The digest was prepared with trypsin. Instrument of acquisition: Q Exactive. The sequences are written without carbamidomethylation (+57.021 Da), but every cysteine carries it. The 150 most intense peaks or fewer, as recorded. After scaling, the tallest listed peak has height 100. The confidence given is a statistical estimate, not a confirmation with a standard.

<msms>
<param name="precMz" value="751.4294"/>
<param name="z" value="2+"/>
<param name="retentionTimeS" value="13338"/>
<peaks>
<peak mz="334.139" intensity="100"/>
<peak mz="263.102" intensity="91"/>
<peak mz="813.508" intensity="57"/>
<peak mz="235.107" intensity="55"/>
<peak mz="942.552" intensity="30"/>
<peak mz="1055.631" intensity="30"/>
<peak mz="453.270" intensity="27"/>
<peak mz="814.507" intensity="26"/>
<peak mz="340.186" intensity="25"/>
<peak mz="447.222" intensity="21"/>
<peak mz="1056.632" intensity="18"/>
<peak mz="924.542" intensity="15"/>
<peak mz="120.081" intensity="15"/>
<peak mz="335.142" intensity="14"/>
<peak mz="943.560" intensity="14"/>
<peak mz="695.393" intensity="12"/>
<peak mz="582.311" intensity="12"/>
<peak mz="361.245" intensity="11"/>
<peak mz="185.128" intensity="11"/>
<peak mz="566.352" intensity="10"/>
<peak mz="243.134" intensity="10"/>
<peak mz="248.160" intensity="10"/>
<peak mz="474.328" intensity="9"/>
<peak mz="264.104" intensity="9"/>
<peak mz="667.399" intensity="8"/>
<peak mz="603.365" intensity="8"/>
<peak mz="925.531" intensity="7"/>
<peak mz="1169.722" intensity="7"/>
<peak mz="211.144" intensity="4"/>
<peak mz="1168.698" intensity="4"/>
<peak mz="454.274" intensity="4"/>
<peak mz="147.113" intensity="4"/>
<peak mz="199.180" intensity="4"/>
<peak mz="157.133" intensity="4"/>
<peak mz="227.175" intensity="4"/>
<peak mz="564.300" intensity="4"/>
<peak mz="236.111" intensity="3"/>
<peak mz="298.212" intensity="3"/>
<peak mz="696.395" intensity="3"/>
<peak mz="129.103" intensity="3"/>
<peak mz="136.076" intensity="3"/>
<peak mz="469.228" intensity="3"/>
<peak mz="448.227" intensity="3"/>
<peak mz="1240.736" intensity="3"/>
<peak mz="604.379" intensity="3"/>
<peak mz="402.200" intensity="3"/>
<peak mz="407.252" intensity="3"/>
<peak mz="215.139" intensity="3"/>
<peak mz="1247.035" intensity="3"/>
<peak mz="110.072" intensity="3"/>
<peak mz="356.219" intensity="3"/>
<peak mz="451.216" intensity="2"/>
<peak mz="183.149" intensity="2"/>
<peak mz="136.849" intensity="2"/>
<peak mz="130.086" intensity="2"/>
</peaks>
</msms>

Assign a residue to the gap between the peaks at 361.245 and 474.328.
Between the peaks lies a gap of 113.083, matching leucine or isoleucine (L/I), for which the residue mass is 113.084.

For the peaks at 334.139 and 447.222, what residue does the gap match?
With a residue mass of 113.084, leucine or isoleucine (L/I) matches the gap of 113.083.

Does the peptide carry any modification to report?
No, there is none to report.

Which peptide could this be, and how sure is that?
DFALLEPLEIITK
Probability correct: 99%

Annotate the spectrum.
147.113  y1
248.160  y2
361.245  y3
474.328  y4
603.365  y5
813.508  y7
942.552  y8
1055.631  y9
263.102  b2
334.139  b3
447.222  b4
129.103  y1-18
130.086  y1-17
924.542  y8-18
925.531  y8-17
235.107  a2
157.133  internal AL-28
183.149  internal PL-28
185.128  internal AL
199.180  internal LL-28
211.144  internal PL
215.139  internal IT
227.175  internal LL
243.134  internal LE
298.212  internal ALL
340.186  internal LEP
356.219  internal LLE
453.270  internal LLEP
469.228  internal EPLE
566.352  internal PLEII
667.399  internal PLEIIT
120.081  imm F
236.111  a2 isotope
264.104  b2 isotope
335.142  b3 isotope
448.227  b4 isotope
454.274  internal LLEP isotope
814.507  y7 isotope
943.560  y8 isotope
1056.632  y9 isotope

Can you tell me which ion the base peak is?
m/z 334.139 is identified as b3, representing the first 3 residues (DFA), charge 1+.

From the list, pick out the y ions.
y1, y2, y3, y4, y5, y7, y8 and y9.

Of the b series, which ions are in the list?
b2, b3 and b4.

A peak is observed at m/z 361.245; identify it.
m/z 361.245 is due to y3, that is, the last 3 residues (ITK), charge 1+.